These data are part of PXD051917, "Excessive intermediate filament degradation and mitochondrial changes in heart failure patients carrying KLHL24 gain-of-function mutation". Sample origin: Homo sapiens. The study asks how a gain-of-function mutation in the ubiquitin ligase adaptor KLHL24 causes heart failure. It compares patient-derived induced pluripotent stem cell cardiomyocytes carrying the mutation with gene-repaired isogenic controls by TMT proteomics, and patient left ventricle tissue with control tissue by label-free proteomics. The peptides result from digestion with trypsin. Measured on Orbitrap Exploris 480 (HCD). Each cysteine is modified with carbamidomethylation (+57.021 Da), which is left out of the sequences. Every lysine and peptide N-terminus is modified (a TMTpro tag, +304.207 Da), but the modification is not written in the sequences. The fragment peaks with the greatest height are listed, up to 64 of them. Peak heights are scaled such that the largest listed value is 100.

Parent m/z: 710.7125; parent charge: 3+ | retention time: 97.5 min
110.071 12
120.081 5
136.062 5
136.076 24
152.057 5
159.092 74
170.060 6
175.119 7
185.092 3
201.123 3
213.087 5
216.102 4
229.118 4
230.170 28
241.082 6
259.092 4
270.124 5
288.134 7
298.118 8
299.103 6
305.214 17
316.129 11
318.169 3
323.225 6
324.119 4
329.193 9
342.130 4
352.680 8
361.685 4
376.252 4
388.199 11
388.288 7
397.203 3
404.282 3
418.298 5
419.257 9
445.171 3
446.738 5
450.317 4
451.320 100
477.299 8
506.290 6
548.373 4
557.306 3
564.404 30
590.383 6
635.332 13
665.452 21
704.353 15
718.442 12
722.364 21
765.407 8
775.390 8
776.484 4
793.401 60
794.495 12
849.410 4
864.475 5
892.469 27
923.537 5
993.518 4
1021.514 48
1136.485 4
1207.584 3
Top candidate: NSESAVEWEETLK (prob. 99%)
Mods: only the fixed ones
Precursor mass error: +0.9 ppm
Cleavages seen: 12 of 12
From protein: Transmembrane protein 242 (TMEM242, Q9NWH2)
Protein positions: 127-139
Organism: Homo sapiens
Observed mass: 2129.116 Da
Peak labels:
110.071 12 ?
120.081 5 ?
136.062 5 ?
136.076 24 ?
152.057 5 ?
159.092 74 immonium W
170.060 6 ?
175.119 7 ?
185.092 3 ?
201.123 3 int(VE-CO)
213.087 5 ?
216.102 4 ?
229.118 4 int(VE)
230.170 28 ?
241.082 6 int(EE-H2O)
259.092 4 int(EE)
270.124 5 ?
288.134 7 int(EW-CO)
298.118 8 int(EW-H2O)
299.103 6 ?
305.214 17 cleaved tag
316.129 11 int(EW)
318.169 3 ?
323.225 6 ?
324.119 4 ?
329.193 9 ?
342.130 4 ?
352.680 8 ?
361.685 4 ?
376.252 4 ?
388.199 11 ?
388.288 7 ?
397.203 3 ?
404.282 3 ?
418.298 5 ?
419.257 9 b1
445.171 3 int(EWE)
446.738 5 ?
450.317 4 ?
451.320 100 y1
477.299 8 ?
506.290 6 b2
548.373 4 ?
557.306 3 ?
564.404 30 y2
590.383 6 ?
635.332 13 b3
665.452 21 y3
704.353 15 b4-H2O
718.442 12 ?
722.364 21 b4
765.407 8 a5
775.390 8 b5-H2O
776.484 4 y4-H2O
793.401 60 b5
794.495 12 y4
849.410 4 ?
864.475 5 a6
892.469 27 b6
923.537 5 y5
993.518 4 a7
1021.514 48 b7
1136.485 4 ?
1207.584 3 b8